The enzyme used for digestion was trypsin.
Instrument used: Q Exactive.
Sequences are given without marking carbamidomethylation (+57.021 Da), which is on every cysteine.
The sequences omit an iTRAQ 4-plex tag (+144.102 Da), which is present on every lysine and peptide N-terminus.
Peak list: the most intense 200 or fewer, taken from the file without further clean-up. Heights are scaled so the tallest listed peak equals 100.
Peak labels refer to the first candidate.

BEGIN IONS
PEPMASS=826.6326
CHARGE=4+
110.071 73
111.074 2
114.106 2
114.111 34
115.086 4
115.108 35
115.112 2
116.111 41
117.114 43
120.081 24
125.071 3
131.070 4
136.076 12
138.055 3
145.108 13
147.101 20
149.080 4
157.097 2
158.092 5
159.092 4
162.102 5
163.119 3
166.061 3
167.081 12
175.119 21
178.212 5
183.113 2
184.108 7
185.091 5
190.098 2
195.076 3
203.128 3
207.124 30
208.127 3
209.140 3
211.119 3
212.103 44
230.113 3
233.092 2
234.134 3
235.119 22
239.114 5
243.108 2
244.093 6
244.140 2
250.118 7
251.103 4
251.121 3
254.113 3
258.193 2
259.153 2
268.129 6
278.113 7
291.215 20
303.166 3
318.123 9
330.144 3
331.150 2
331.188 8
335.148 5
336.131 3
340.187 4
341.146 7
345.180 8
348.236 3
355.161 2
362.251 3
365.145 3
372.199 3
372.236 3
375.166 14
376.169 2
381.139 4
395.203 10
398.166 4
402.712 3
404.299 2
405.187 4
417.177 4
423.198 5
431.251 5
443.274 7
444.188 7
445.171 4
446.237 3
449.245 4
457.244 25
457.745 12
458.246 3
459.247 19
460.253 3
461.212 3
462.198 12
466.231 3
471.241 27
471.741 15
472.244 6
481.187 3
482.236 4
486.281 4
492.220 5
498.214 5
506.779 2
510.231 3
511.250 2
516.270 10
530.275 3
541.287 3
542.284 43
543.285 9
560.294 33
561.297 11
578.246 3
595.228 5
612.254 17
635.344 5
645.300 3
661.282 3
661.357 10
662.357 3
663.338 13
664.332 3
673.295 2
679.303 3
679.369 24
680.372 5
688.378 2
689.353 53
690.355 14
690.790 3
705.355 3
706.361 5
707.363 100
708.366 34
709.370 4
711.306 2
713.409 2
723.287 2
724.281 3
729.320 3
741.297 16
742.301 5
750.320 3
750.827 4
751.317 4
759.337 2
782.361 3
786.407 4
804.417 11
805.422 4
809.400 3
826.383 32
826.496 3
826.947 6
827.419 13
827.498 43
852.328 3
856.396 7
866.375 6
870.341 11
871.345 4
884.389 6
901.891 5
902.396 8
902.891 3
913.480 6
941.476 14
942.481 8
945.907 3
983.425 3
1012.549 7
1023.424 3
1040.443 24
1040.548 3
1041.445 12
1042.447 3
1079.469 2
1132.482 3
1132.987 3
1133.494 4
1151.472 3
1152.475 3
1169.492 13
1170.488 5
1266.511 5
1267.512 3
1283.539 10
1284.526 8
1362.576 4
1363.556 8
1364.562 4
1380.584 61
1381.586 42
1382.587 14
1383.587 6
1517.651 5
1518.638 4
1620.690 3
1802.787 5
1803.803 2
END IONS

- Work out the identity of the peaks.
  [(110.071, "imm. H"), (111.074, "imm. H M+1"), (114.106, "reporter"), (114.111, "reporter"), (115.108, "reporter"), (115.112, "reporter"), (116.111, "reporter"), (117.114, "reporter"), (120.081, "imm. F"), (136.076, "imm. Y"), (145.108, "intact tag"), (157.097, "int. SP-CO"), (158.092, "y(1)-NH3"), (159.092, "imm. W"), (167.081, "int. SP-H2O"), (175.119, "y(1)"), (184.108, "int. PN-CO"), (185.091, "int. SP"), (207.124, "int. PH-CO"), (208.127, "int. PH-CO M+1"), (211.119, "int. TH-CO"), (212.103, "int. PN"), (230.113, "int. GAT"), (233.092, "int. YS-H2O"), (235.119, "int. PH"), (239.114, "int. TH"), (244.093, "int. NE"), (250.118, "int. NY-CO"), (251.103, "int. YS"), (278.113, "int. NY"), (318.123, "y(2)-NH3"), (331.188, "b(1)"), (335.148, "y(2)"), (341.146, "int. PNE"), (365.145, "int. NYS"), (375.166, "int. PNY"), (376.169, "int. PNY M+1"), (398.166, "int. PNEG"), (423.198, "int. PSTH"), (431.251, "a(3)"), (459.247, "b(3)"), (460.253, "b(3) M+1"), (462.198, "int. PNYS"), (471.241, "b(7)++"), (471.741, "b(7)++ M+1"), (472.244, "b(7)++ M+2"), (481.187, "y(3)-NH3"), (492.220, "y(7)++"), (498.214, "y(3)"), (511.250, "int. PNEGL"), (542.284, "b(4)-H2O"), (543.285, "b(4)-H2O M+1"), (560.294, "b(4)"), (561.297, "b(4) M+1"), (595.228, "y(4)-NH3"), (612.254, "y(4)"), (679.369, "a(5)"), (680.372, "a(5) M+1"), (689.353, "b(5)-H2O"), (690.355, "b(5)-H2O M+1"), (690.790, "y(11)++"), (707.363, "b(5)"), (708.366, "b(5) M+1"), (709.370, "b(5) M+2"), (723.287, "y(5)-H2O"), (741.297, "y(5)"), (742.301, "y(5) M+1"), (750.320, "y(12)-H2O++"), (750.827, "y(12)-H2O++ M+1"), (786.407, "b(6)-H2O"), (804.417, "b(6)"), (805.422, "b(6) M+1"), (852.328, "y(6)-H2O"), (870.341, "y(6)"), (871.345, "y(6) M+1"), (901.891, "y(15)++"), (902.396, "y(15)++ M+1"), (902.891, "y(15)++ M+2"), (913.480, "a(7)"), (941.476, "b(7)"), (942.481, "b(7) M+1"), (983.425, "y(7)"), (1012.549, "a(8)"), (1023.424, "y(8)-NH3"), (1040.443, "y(8)"), (1040.548, "b(8)"), (1041.445, "y(8) M+1"), (1042.447, "y(8) M+2"), (1132.482, "y(19)++"), (1132.987, "y(19)++ M+1"), (1133.494, "y(19)++ M+2"), (1151.472, "y(9)-H2O"), (1152.475, "y(9)-NH3"), (1169.492, "y(9)"), (1170.488, "y(9) M+1"), (1266.511, "y(10)-NH3"), (1267.512, "y(10)-NH3 M+1"), (1283.539, "y(10)"), (1362.576, "y(11)-H2O"), (1363.556, "y(11)-NH3"), (1364.562, "y(11)-NH3 M+1"), (1380.584, "y(11)"), (1381.586, "y(11) M+1"), (1382.587, "y(11) M+2"), (1383.587, "y(11) M+3"), (1517.651, "y(12)"), (1802.787, "y(15)"), (1803.803, "y(15) M+1")]

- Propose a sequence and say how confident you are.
  WGATFPHVPNYSPSTHPNEGLEENYCR
ID confidence: 99%

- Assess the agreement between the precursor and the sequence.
  theoretical_mz=826.6313; error=+1.6 ppm.

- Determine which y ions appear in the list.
  y1, y2, y3, y4, y5, y6, y7, y8, y9, y10, y11, y12, y15 and y19.